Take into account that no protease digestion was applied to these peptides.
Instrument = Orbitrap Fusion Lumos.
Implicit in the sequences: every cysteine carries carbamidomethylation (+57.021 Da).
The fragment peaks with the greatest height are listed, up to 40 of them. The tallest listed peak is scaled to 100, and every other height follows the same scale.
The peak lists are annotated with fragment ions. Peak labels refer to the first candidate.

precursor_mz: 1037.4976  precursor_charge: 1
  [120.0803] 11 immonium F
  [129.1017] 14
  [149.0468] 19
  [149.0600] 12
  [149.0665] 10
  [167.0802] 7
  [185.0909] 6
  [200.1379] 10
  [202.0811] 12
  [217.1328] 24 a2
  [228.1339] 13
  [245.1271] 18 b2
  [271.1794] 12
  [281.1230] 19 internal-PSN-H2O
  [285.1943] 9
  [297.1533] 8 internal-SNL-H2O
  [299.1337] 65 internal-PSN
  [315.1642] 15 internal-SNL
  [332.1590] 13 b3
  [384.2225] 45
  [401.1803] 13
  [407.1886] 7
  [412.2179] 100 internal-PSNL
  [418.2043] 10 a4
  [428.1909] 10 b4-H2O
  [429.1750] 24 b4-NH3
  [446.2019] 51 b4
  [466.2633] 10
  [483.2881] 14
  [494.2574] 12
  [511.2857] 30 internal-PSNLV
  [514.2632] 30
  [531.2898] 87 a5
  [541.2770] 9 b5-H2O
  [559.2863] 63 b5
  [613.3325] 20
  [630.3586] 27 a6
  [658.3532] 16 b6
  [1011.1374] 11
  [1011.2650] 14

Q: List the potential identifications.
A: FPSNLVTEM
Estimated confidence: fairly high